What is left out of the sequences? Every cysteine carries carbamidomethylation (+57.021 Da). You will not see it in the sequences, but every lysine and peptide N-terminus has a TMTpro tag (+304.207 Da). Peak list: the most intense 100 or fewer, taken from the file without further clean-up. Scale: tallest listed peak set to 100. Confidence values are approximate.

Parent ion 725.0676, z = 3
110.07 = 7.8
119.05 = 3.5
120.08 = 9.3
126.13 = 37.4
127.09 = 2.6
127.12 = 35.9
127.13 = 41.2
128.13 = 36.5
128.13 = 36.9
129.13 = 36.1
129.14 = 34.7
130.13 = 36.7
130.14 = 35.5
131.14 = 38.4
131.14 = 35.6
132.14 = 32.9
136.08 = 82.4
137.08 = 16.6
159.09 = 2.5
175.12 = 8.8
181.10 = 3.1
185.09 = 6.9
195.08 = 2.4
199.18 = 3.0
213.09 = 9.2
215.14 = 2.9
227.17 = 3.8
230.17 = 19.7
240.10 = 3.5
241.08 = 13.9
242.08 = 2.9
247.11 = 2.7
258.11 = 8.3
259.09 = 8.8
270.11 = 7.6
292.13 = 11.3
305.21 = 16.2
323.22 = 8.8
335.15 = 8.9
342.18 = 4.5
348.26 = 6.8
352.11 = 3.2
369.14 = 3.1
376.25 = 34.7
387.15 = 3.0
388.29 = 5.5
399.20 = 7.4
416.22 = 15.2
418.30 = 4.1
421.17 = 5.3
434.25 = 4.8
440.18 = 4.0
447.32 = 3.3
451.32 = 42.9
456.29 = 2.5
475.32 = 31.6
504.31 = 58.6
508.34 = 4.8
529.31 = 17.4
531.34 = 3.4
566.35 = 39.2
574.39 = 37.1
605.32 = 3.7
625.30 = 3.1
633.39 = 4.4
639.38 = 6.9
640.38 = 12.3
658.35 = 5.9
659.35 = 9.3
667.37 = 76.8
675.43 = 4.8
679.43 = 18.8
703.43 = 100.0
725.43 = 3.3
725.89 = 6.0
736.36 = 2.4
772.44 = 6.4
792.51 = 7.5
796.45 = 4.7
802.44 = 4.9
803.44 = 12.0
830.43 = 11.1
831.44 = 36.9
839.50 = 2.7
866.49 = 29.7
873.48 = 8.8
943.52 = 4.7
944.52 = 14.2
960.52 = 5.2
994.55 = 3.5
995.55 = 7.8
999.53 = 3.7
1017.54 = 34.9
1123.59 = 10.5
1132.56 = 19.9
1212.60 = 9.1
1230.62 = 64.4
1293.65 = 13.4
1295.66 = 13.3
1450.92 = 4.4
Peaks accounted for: 451.32 [y1 +K] | 566.35 [y2 +D] | 679.43 [y3 +L] | 792.51 [y4 +L] | 376.25 [b1 +A] | 475.32 [b2 +V] | 574.39 [b3 +V] | 703.43 [b4 +E] | 866.49 [b5 +Y] | 994.55 [b6 +Q] | 1123.59 [b7 +E] | 348.26 [a1] | 447.32 [a2] | 675.43 [a4] | 369.14 [int QEE-H2O] | 387.15 [int QEE] | 421.17 [int EYQ] | 136.08 [imm. Y] | 305.21 [tag ion] | 126.13 [reporter ion] | 127.12 [reporter ion] | 127.13 [reporter ion] | 128.13 [reporter ion] | 128.13 [reporter ion] | 129.13 [reporter ion] | 129.14 [reporter ion] | 130.13 [reporter ion] | 130.14 [reporter ion] | 131.14 [reporter ion] | 131.14 [reporter ion] | 132.14 [reporter ion] | 137.08 [imm. Y+i]
Possible peptides:
#1 AVVEYQEEELLDK (confidence 99%)
Elemental formula: C85[13C]14H159N17[15N]4O32
Calculated monoisotopic mass: 2172.1811 Da
Backbone bonds with an ion: 11 of 12
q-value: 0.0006
Taxon: Mus musculus

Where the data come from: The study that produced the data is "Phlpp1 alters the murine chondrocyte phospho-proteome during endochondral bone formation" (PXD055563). Species: Mus musculus. Recorded for this sample: material: chondrocytes; extract: total protein (unenriched); fraction: 03. Proteins were subjected to digestion with trypsin. Run on Orbitrap Fusion Lumos.